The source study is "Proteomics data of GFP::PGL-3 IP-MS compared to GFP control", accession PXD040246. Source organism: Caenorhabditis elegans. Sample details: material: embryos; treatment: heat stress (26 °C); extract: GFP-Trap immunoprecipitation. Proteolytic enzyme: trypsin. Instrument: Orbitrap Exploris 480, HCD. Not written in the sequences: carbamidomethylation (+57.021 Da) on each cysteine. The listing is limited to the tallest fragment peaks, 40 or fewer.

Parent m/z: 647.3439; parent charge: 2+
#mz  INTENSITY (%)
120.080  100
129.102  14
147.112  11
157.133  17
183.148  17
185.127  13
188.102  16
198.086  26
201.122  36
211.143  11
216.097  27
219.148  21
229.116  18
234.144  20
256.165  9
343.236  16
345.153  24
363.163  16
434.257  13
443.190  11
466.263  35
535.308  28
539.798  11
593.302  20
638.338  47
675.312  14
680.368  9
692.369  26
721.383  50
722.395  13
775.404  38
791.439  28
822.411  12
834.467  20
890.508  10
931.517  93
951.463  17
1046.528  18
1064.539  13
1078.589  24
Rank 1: QSFPLWTSISK
Estimated probability: 0.99
Formula: C61H92N14O17; Calculated monoisotopic mass: 1292.6765 Da; Precursor mass error: -2.5 ppm; Bond coverage: 8 of 10; Measured neutral mass: 1292.673 Da; Order not fixed by the main ion series: Q1-S2, S8-I9
Fragment matches: 120.080 (imm. F); 129.102 (y1-H2O); 147.112 (y1); 183.148 (int(PL-CO)); 188.102 (a2); 198.086 (b2-H2O); 201.122 (int(SI)); 211.143 (int(PL)); 216.097 (b2); 234.144 (y2); 345.153 (b3-H2O); 363.163 (b3); 434.257 (y4); 443.190 (b4-NH3); 466.263 (y8 2+); 535.308 (y5); 539.798 (y9 2+); 638.338 (prec-H2O 2+); 721.383 (y6); 834.467 (y7); 931.517 (y8); 1078.589 (y9)